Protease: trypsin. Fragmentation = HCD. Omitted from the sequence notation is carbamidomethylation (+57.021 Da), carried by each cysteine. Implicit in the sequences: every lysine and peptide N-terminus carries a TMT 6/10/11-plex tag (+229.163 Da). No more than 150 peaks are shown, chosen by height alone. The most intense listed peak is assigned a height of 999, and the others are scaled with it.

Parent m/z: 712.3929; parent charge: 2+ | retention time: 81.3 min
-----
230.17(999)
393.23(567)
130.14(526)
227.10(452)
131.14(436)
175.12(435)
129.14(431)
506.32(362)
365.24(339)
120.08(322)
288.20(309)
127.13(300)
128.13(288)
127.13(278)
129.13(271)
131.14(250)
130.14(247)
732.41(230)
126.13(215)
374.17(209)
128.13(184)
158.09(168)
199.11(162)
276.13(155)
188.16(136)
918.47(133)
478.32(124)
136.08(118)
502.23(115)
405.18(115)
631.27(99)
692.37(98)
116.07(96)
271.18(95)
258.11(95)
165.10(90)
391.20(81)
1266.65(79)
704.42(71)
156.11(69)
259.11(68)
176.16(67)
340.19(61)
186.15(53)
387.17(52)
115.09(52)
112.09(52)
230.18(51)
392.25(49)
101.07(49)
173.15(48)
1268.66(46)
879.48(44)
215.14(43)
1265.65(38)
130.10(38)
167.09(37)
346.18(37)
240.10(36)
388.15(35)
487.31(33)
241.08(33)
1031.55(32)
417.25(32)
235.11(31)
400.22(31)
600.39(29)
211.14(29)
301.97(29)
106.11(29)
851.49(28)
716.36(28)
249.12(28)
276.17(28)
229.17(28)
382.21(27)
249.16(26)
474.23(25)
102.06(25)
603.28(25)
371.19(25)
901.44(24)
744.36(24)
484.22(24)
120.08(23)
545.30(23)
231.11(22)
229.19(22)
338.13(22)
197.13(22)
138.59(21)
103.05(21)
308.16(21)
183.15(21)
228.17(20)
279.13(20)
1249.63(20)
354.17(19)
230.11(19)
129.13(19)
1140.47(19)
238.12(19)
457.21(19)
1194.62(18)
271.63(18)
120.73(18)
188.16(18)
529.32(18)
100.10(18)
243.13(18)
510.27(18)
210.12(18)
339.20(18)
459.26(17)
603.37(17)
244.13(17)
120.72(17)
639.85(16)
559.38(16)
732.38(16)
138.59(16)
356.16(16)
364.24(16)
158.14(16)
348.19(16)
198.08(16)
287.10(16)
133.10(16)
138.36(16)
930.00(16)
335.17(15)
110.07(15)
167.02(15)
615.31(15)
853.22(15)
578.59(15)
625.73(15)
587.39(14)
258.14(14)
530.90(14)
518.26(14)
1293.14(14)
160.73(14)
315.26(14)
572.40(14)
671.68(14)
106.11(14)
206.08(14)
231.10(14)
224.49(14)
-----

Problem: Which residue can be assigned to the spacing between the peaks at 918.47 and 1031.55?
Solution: The residue matching the gap of 113.08 is leucine or isoleucine (L/I), residue mass 113.08.

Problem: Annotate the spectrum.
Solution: 101.07: imm(Q); 102.06: imm(E); 112.09: imm(R-NH3); 120.08: imm(F); 126.13: reporter ion; 127.13: reporter ion; 127.13: reporter ion; 128.13: reporter ion; 128.13: reporter ion; 129.13: reporter ion; 129.13: reporter ion; 129.14: reporter ion; 130.14: reporter ion; 130.14: reporter ion; 131.14: reporter ion; 131.14: reporter ion; 136.08: imm(Y); 158.09: y(1)-NH3; 175.12: y(1); 183.15: int. LP-CO; 199.11: int. PE-CO; 211.14: int. LP; 215.14: int. EL-CO; 227.10: int. PE; 230.11: int. QE-CO; 230.17: intact tag; 240.10: int. QE-H2O; 243.13: int. EL; 258.11: int. QE; 271.18: y(2)-NH3; 276.13: int. FQ; 288.20: y(2); 340.19: int. LPE; 356.16: int. PEF-H2O; 365.24: a(1); 371.19: int. QEL; 374.17: int. PEF; 387.17: int. EFQ-H2O; 393.23: b(1); 400.22: y(3)-NH3; 405.18: int. EFQ; 417.25: y(3); 478.32: a(2); 502.23: int. PEFQ; 506.32: b(2); 518.26: int. FQEL; 545.30: y(4); 603.37: b(3); 631.27: int. PEFQE; 692.37: y(5); 704.42: a(4); 732.41: b(4); 744.36: int. PEFQEL; 851.49: a(5); 879.48: b(5); 901.44: y(7)-NH3; 918.47: y(7); 1031.55: y(8)

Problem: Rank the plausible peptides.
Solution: {"YLPEFQELR": "very high"}

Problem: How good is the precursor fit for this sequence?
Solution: Compared with the calculated m/z (712.3928), the error amounts to +0.2 ppm.